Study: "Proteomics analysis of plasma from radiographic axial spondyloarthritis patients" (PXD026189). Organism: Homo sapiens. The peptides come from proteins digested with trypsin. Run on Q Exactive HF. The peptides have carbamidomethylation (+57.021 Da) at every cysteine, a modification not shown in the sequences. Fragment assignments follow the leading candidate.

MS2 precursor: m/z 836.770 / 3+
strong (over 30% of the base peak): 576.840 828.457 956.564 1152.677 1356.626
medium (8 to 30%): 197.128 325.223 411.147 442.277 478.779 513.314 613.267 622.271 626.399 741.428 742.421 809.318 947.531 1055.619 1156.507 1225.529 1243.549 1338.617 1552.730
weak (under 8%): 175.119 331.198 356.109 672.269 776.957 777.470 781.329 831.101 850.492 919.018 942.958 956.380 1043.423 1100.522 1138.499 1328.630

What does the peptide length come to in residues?
23 residues long.

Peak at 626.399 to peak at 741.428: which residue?
Taking the difference yields 115.029, in agreement with aspartate (D), residue mass 115.027.

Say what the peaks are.
y1 +R at 175.119, y4 +PVA at 442.277, y5 +A at 513.314, y6 +I at 626.399, y7 +D at 741.428, y8 +S at 828.457, y9 +K at 956.564, y9^2+ at 478.779, y10 +V at 1055.619, y11 +P at 1152.677, y11^2+ at 576.840, y15^2+ at 776.957, y16^2+ +F at 850.492, y17^2+ +H at 919.018, y18^2+ +G at 947.531, b3 +[Gln->pyro-Glu]-QED at 356.109, b6 +MKG at 672.269, b7 +H at 809.318, b8 +F at 956.380, b9 +S at 1043.423, b10 +I at 1156.507, b11 +S at 1243.549, b11^2+ at 622.271, b12 +I at 1356.626, b14 +PV at 1552.730, b10-H2O at 1138.499, b11-H2O at 1225.529, b11-H2O^2+ at 613.267, b12-H2O at 1338.617, a7 at 781.329, a12 at 1328.630, parent-NH3^3+ at 831.101, int. PV at 197.128, int. PVK at 325.223

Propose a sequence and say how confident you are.
* [Gln->pyro-Glu]-QEDMKGHFSISIPVKSDIAPVAR [almost certain, 99%]

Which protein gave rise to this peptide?
Alpha-2-macroglobulin (A2M, P01023), residues 517 to 539.

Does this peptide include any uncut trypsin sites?
The count is 2, after K5 and K15.